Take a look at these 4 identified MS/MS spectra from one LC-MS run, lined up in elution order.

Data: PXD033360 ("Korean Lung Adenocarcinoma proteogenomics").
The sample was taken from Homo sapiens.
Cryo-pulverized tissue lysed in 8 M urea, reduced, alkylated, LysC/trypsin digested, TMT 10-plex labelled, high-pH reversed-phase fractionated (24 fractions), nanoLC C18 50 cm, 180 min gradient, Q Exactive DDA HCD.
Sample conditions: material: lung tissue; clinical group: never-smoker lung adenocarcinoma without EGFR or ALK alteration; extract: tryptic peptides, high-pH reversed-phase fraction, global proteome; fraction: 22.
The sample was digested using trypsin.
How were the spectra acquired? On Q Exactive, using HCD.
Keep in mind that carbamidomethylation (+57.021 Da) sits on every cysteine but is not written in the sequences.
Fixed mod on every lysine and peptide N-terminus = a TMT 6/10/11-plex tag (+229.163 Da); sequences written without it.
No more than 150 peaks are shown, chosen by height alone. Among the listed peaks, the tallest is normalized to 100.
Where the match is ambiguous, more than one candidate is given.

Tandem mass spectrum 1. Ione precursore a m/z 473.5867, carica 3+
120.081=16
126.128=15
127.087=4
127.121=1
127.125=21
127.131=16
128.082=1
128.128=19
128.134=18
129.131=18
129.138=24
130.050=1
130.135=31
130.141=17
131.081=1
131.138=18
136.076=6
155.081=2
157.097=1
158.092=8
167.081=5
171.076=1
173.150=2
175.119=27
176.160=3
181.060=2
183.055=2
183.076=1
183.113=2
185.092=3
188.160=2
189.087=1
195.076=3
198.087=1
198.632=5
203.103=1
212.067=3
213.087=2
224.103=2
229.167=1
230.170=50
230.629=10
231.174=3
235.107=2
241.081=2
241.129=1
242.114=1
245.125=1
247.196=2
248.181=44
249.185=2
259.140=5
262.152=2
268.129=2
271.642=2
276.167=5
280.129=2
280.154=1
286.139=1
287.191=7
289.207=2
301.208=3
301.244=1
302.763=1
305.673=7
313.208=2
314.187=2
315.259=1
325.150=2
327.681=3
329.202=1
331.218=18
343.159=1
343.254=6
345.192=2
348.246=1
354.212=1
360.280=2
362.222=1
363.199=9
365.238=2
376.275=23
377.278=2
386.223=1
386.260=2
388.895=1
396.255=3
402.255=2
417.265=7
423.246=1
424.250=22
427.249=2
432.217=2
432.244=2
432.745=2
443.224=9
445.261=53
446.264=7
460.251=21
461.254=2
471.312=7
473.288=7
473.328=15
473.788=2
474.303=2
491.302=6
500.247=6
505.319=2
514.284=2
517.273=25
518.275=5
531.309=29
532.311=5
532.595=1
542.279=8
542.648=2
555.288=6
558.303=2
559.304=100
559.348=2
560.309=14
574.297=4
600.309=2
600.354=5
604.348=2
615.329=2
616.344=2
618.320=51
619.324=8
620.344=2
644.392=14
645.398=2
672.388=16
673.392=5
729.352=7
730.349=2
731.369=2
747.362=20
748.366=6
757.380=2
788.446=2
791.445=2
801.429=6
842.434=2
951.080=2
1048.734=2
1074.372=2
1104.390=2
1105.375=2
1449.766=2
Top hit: TNNLETGPSTR
Est. probability: 99%
Error: +1.3 ppm
Source protein: Villin-1 (VIL1, P09327)
Protein positions: 506-516
Measured neutral mass: 1417.738 Da
Fragment annotation:
* 175.119 = y1
* 276.167 = y2
* 363.199 = y3
* 460.251 = y4
* 230.629 = y4 2+
* 517.273 = y5
* 259.140 = y5 2+
* 618.320 = y6
* 747.362 = y7
* 331.218 = b1
* 445.261 = b2
* 559.304 = b3
* 672.388 = b4
* 801.429 = b5
* 158.092 = y1-NH3
* 345.192 = y3-H2O
* 443.224 = y4-NH3
* 500.247 = y5-NH3
* 600.309 = y6-H2O
* 729.352 = y7-H2O
* 842.434 = y8-H2O
* 427.249 = b2-H2O
* 542.279 = b3-NH3
* 417.265 = a2
* 531.309 = a3
* 644.392 = a4
* 127.087 = internal GP-CO
* 155.081 = internal GP
* 157.097 = internal PS-CO
* 167.081 = internal PS-H2O
* 171.076 = internal ST-H2O
* 185.092 = internal PS
* 189.087 = internal ST
* 224.103 = internal GPS-H2O
* 242.114 = internal GPS
* 268.129 = internal PST-H2O
* 286.139 = internal PST
* 343.159 = internal TGPS
* 230.170 = whole tag
* 126.128 = tag reporter
* 127.121 = tag reporter
* 127.125 = tag reporter
* 127.131 = tag reporter
* 128.128 = tag reporter
* 128.134 = tag reporter
* 129.131 = tag reporter
* 129.138 = tag reporter
* 130.135 = tag reporter
* 130.141 = tag reporter
* 131.138 = tag reporter
* 231.174 = whole tag 13C
* 446.264 = b2 13C
* 461.254 = y4 13C
* 518.275 = y5 13C
* 532.311 = a3 13C
* 560.309 = b3 13C
* 619.324 = y6 13C
* 645.398 = a4 13C
* 673.392 = b4 13C
* 730.349 = y7-H2O 13C
* 748.366 = y7 13C

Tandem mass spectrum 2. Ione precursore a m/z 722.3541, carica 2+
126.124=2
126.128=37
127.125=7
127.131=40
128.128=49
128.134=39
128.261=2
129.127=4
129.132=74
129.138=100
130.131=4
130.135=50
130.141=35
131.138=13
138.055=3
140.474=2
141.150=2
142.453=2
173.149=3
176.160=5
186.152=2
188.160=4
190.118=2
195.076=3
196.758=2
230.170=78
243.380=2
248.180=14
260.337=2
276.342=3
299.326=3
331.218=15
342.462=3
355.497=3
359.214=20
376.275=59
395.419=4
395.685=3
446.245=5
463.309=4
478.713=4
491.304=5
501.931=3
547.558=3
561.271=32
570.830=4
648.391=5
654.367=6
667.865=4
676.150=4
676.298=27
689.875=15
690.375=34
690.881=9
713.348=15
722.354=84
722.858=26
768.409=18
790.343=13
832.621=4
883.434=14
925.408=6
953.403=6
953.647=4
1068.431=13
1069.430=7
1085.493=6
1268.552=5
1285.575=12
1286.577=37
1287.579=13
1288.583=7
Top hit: ESDDNYDK
Est. probability: 99%
Error: +0.4 ppm
Source protein: O-phosphoseryl-tRNA(Sec) selenium transferase (SEPSECS, Q9HD40)
Protein positions: 468-475
Measured neutral mass: 1442.694 Da
Fragment annotation:
* 376.275 = y1
* 491.304 = y2
* 654.367 = y3
* 768.409 = y4
* 883.434 = y5
* 1085.493 = y7
* 359.214 = b1
* 446.245 = b2
* 561.271 = b3
* 676.298 = b4
* 790.343 = b5
* 953.403 = b6
* 1068.431 = b7
* 331.218 = a1
* 925.408 = a6
* 713.348 = prec-H2O 2+
* 722.354 = prec 2+
* 230.170 = whole tag
* 126.124 = tag reporter
* 126.128 = tag reporter
* 127.125 = tag reporter
* 127.131 = tag reporter
* 128.128 = tag reporter
* 128.134 = tag reporter
* 129.127 = tag reporter
* 129.132 = tag reporter
* 129.138 = tag reporter
* 130.131 = tag reporter
* 130.135 = tag reporter
* 130.141 = tag reporter
* 131.138 = tag reporter
* 722.858 = prec 2+ 13C
* 1069.430 = b7 13C

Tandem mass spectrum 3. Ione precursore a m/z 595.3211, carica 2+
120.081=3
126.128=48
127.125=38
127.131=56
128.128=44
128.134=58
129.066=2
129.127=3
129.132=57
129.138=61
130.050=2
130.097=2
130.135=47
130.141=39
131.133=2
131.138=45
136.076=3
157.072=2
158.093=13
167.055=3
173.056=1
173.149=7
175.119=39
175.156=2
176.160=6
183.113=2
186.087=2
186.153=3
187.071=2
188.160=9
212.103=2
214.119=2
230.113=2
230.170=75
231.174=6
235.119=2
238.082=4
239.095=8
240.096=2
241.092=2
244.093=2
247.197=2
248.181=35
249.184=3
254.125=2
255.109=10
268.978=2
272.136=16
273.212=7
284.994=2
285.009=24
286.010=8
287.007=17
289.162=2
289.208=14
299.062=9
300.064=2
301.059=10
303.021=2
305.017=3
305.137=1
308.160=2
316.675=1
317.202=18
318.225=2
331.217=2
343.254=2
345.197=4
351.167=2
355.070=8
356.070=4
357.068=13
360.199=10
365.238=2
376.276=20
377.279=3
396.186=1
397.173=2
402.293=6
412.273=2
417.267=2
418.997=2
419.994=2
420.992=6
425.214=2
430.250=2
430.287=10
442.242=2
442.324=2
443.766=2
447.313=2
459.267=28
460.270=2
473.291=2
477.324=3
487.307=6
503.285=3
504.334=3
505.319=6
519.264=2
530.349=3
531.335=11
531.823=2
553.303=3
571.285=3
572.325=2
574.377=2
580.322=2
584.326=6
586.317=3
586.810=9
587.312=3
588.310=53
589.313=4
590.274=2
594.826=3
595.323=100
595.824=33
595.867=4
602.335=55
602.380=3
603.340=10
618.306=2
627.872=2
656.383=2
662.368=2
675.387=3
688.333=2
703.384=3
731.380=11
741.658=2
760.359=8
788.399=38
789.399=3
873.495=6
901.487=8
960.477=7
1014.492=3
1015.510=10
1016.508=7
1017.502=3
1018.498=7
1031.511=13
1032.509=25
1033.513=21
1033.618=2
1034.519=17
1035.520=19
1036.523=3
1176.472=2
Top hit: SLGDEGLNR
Est. probability: 99%
Error: -2.1 ppm
Source protein: 1-phosphatidylinositol 4,5-bisphosphate phosphodiesterase beta-3 (PLCB3, Q01970)
Protein positions: 537-545
Measured neutral mass: 1188.628 Da
Fragment annotation:
* 175.119 = y1
* 289.162 = y2
* 459.267 = y4
* 588.310 = y5
* 760.359 = y7
* 317.202 = b1
* 430.287 = b2
* 487.307 = b3
* 602.335 = b4
* 731.380 = b5
* 788.399 = b6
* 901.487 = b7
* 158.093 = y1-NH3
* 272.136 = y2-NH3
* 442.242 = y4-NH3
* 571.285 = y5-NH3
* 412.273 = b2-H2O
* 584.326 = b4-H2O
* 289.208 = a1
* 402.293 = a2
* 703.384 = a5
* 586.317 = prec-H2O 2+
* 586.810 = prec-NH3 2+
* 595.323 = prec 2+
* 173.056 = internal GD
* 187.071 = internal EG
* 230.170 = whole tag
* 126.128 = tag reporter
* 127.125 = tag reporter
* 127.131 = tag reporter
* 128.128 = tag reporter
* 128.134 = tag reporter
* 129.127 = tag reporter
* 129.132 = tag reporter
* 129.138 = tag reporter
* 130.135 = tag reporter
* 130.141 = tag reporter
* 131.133 = tag reporter
* 131.138 = tag reporter
* 231.174 = whole tag 13C
* 460.270 = y4 13C
* 587.312 = prec-NH3 2+ 13C
* 589.313 = y5 13C
* 595.824 = prec 2+ 13C
* 603.340 = b4 13C
* 789.399 = b6 13C

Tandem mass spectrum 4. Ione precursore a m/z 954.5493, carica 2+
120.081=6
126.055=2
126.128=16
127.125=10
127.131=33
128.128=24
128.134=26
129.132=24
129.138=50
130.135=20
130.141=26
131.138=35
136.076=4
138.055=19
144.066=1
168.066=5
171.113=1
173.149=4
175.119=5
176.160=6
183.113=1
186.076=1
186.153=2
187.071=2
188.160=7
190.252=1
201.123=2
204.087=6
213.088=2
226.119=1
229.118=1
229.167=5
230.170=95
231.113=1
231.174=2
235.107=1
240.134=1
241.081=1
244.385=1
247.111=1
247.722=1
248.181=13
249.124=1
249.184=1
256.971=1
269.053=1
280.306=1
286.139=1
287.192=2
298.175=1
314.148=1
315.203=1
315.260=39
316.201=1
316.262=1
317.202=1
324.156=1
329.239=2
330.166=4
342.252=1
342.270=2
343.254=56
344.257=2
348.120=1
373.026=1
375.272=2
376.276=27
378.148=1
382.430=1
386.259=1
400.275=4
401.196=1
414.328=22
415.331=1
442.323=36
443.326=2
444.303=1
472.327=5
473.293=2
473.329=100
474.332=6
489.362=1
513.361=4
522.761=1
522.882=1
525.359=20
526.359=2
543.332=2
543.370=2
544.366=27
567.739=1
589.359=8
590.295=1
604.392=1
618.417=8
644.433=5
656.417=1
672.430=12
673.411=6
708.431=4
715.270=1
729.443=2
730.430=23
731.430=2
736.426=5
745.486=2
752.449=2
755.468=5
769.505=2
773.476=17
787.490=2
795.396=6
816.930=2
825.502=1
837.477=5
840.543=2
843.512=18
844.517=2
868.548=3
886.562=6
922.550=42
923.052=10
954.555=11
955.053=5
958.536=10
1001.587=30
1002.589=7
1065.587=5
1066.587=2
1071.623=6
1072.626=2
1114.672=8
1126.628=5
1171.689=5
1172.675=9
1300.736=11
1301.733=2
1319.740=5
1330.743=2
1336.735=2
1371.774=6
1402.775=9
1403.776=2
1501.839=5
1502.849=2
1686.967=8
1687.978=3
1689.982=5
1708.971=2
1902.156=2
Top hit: IVM(ox)FTIDIGEAPK
Est. probability: 99%
Error: -0.2 ppm
Source protein: Transmembrane emp24 domain-containing protein 2 (TMED2, Q15363)
Protein positions: 105-117
Measured neutral mass: 1907.084 Da
Fragment annotation:
* 376.276 = y1
* 473.329 = y2
* 544.366 = y3
* 673.411 = y4
* 730.430 = y5
* 843.512 = y6
* 958.536 = y7
* 1071.623 = y8
* 1172.675 = y9
* 1319.740 = y10
* 343.254 = b1
* 442.323 = b2
* 589.359 = b3
* 736.426 = b4
* 837.477 = b5
* 1065.587 = b7
* 526.359 = y3-H2O
* 825.502 = y6-H2O
* 1402.775 = y11-CH4SO
* 1501.839 = y12-CH4SO
* 525.359 = b3-CH4SO
* 672.430 = b4-CH4SO
* 773.476 = b5-CH4SO
* 886.562 = b6-CH4SO
* 1001.587 = b7-CH4SO
* 1114.672 = b8-CH4SO
* 1171.689 = b9-CH4SO
* 1300.736 = b10-CH4SO
* 1371.774 = b11-CH4SO
* 315.260 = a1
* 414.328 = a2
* 708.431 = a4
* 922.550 = prec-CH4SO 2+
* 954.555 = prec 2+
* 171.113 = internal IG
* 187.071 = internal GE
* 201.123 = internal ID-CO
* 229.118 = internal ID
* 231.113 = internal FT-H2O
* 247.111 = internal VM(ox)
* 249.124 = internal FT
* 286.139 = internal DIG
* 330.166 = internal TID
* 120.081 = imm. F
* 230.170 = whole tag
* 126.128 = tag reporter
* 127.125 = tag reporter
* 127.131 = tag reporter
* 128.128 = tag reporter
* 128.134 = tag reporter
* 129.132 = tag reporter
* 129.138 = tag reporter
* 130.135 = tag reporter
* 130.141 = tag reporter
* 131.138 = tag reporter
* 231.174 = whole tag 13C
* 316.262 = a1 13C
* 344.257 = b1 13C
* 415.331 = a2 13C
* 443.326 = b2 13C
* 474.332 = y2 13C
* 731.430 = y5 13C
* 844.517 = y6 13C
* 923.052 = prec-CH4SO 2+ 13C
* 955.053 = prec 2+ 13C
* 1002.589 = b7-CH4SO 13C
* 1066.587 = b7 13C
* 1072.626 = y8 13C
* 1301.733 = b10-CH4SO 13C
* 1403.776 = y11-CH4SO 13C
* 1502.849 = y12-CH4SO 13C